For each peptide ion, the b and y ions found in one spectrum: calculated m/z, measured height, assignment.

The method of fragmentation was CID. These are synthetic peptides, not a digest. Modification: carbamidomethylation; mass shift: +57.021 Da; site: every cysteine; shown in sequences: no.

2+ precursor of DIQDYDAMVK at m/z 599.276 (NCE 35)
229.118 / 130 [b2+] | 246.181 / 50 [y2+] | 357.177 / 130 [b3+] | 377.222 / 50 [y3+] | 448.259 / 50 [y4+] | 472.204 / 80 [b4+] | 485.221 / 999 [y8++] | 541.763 / 30 [y9++]
563.286 / 120 [y5+] | 635.267 / 70 [b5+] | 726.349 / 150 [y6+] | 750.294 / 30 [b6+] | 821.331 / 40 [b7+] | 841.376 / 490 [y7+] | 952.372 / 110 [b8+] | 969.435 / 549 [y8+]
1051.440 / 180 [b9+]

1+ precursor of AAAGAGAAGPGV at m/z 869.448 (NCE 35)
271.140 / 20 [b4+] | 272.160 / 80 [y3+] | 329.182 / 60 [y4+] | 342.177 / 50 [b5+] | 399.199 / 130 [b6+] | 400.219 / 160 [y5+] | 470.236 / 440 [b7+] | 471.256 / 130 [y6+]
528.278 / 240 [y7+] | 541.273 / 749 [b8+] | 598.294 / 999 [b9+] | 599.315 / 140 [y8+] | 656.336 / 400 [y9+] | 695.347 / 60 [b10+] | 727.373 / 539 [y10+] | 752.369 / 220 [b11+]
798.410 / 10 [y11+]

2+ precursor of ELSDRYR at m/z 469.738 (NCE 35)
175.119 / 120 [y1+] | 243.134 / 20 [b2+] | 305.159 / 30 [y4++] | 338.182 / 140 [y2+] | 348.675 / 70 [y5++] | 405.217 / 999 [y6++] | 445.193 / 40 [b4+] | 494.283 / 100 [y3+]
601.294 / 40 [b5+] | 609.310 / 10 [y4+] | 696.342 / 20 [y5+] | 764.357 / 90 [b6+]

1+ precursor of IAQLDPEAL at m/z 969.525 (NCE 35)
313.187 / 20 [b3+] | 426.271 / 20 [b4+] | 429.234 / 370 [y4+] | 541.298 / 310 [b5+] | 544.261 / 90 [y5+] | 638.351 / 20 [b6+] | 657.345 / 50 [y6+] | 767.393 / 200 [b7+]
785.404 / 90 [y7+] | 838.430 / 999 [b8+] | 856.441 / 30 [y8+]